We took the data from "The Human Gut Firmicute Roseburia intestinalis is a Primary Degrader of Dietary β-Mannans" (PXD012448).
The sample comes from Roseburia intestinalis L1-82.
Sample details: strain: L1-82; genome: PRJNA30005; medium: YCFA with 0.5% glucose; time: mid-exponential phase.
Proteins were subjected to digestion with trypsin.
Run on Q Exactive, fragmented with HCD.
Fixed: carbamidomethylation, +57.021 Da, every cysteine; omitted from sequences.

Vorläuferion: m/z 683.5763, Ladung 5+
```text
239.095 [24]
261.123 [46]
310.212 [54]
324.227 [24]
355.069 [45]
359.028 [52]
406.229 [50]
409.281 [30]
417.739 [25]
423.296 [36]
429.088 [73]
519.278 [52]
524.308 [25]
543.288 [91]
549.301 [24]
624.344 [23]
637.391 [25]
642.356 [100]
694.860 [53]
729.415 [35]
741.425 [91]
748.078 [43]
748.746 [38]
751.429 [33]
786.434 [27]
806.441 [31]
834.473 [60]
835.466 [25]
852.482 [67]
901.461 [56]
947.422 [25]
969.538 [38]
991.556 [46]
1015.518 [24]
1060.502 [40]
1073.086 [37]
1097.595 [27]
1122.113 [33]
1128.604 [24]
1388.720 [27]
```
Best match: IPLVVDNTFATPYLLRPIEYGADIVVHSATK picked at isotope +1 (0.90)
Formula: C159H250N38O45; Intensity explained: 58%; Backbone bonds with an ion: 14 of 30; Protein's organism: Roseburia intestinalis; Measured neutral mass: 3412.845 Da (M+1 peak)
Fragment matches: 261.123 [int(PY)], 310.212 [int(PLV)], 324.227 [b_3], 406.229 [y_4], 409.281 [int(PLVV)], 423.296 [b_4], 524.308 [int(PLVVD)], 543.288 [y_5], 549.301 [y_11^2], 624.344 [y_6-H2O], 637.391 [b_6], 642.356 [y_6], 741.425 [y_7], 748.078 [y_20^3], 751.429 [b_7], 834.473 [b_8-H2O], 852.482 [b_8], 969.538 [y_9], 991.556 [y_18^2], 1073.086 [y_19^2], 1097.595 [y_11]